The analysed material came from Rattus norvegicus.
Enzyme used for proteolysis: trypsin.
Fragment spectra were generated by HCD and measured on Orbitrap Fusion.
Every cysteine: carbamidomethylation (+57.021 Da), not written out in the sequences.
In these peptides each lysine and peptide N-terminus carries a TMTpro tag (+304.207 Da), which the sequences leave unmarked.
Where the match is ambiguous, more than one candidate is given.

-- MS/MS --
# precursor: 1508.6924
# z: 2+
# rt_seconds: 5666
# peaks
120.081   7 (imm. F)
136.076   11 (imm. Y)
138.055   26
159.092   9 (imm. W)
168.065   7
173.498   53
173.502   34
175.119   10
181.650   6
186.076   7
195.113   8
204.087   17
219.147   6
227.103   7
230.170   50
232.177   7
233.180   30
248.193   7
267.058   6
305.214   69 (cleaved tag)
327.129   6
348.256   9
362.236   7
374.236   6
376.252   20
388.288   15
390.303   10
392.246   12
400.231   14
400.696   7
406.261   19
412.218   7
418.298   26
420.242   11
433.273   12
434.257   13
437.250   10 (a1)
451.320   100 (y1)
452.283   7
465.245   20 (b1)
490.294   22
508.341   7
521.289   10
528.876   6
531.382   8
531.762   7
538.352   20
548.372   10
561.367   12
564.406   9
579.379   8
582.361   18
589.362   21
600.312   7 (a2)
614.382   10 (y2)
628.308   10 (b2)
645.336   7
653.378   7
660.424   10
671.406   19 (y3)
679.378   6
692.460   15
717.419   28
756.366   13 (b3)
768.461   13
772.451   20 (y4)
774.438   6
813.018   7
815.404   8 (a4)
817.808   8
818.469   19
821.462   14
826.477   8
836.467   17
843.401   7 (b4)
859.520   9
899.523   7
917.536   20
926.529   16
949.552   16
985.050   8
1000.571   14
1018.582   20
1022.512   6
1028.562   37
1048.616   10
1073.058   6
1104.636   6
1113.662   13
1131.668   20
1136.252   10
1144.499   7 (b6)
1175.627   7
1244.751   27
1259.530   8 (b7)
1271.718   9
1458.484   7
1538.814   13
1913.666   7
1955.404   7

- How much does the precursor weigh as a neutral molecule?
  In daltons, 3015.370, from (m/z − 1.00728) × 2.

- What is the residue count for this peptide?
  The peptide is 18 residues long.

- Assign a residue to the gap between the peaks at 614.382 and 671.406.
  Gap: 57.024 | Match: glycine (G) | Residue mass: 57.021

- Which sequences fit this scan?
  #1 CYQSWDDFICYCELTGYK (prob. 0.99)

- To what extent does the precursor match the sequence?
  Taking 1508.6942 as the calculated m/z, the error equals -1.2 ppm.

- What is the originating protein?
  Contactin-associated protein 1 (Cntnap1, P97846), residues 556 to 573.